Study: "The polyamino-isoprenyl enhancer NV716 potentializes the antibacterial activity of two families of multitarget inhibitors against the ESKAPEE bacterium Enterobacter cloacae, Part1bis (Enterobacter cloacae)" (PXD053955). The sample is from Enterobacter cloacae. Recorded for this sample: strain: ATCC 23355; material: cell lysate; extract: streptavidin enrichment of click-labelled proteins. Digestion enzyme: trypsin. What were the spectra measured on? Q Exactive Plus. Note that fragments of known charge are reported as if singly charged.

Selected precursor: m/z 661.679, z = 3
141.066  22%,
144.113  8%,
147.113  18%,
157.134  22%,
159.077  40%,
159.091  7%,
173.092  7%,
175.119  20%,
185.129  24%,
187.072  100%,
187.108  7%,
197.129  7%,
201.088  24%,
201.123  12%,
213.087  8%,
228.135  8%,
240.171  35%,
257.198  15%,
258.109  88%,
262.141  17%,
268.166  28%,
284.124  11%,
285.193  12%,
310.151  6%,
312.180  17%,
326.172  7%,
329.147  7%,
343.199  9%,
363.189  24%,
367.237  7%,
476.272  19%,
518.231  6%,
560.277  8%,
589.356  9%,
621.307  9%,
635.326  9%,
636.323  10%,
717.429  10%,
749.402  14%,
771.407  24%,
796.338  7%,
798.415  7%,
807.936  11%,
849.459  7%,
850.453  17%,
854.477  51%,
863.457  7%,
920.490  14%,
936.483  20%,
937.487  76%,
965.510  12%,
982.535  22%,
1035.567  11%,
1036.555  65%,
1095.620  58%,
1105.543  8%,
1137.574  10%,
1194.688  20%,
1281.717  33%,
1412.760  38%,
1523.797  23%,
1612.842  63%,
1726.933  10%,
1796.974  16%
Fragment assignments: y1 (147.113) | y2 (262.141) | y3 (363.189) | y4 (476.272) | y5 (589.356) | y7 (854.477) | y8 (982.535) | y9 (1095.620) | y10 (1194.688) | y11 (1281.717) | y12 (1412.760) | y13^2 (771.407) | y14 (1612.842) | y16 (1796.974) | b2 (187.072) | b3 (258.109) | y3-H2O^2 (173.092) | y8-NH3 (965.510) | y13-H2O (1523.797) | y14-NH3^2 (798.415) | a2 (159.077) | internal-AL-CO (157.134) | internal-AL (185.129) | internal-SV (187.108) | internal-EA (201.088)
Matches:
* GEALAEMSVLQHQILTDK - 0.90
* GEALAEMSVLQHQLLTDK - 0.05
Leucine and isoleucine cannot be told apart here.
Mods: none
Molecular formula: C85H143N23O29S
Calculated monoisotopic mass: 1982.0143 Da
Intensity explained: 57%
Bond coverage: 15 of 17
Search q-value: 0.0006
Precursor neutral mass: 1982.015 Da
Order not shown by the fragments: G1-E2, H12-Q13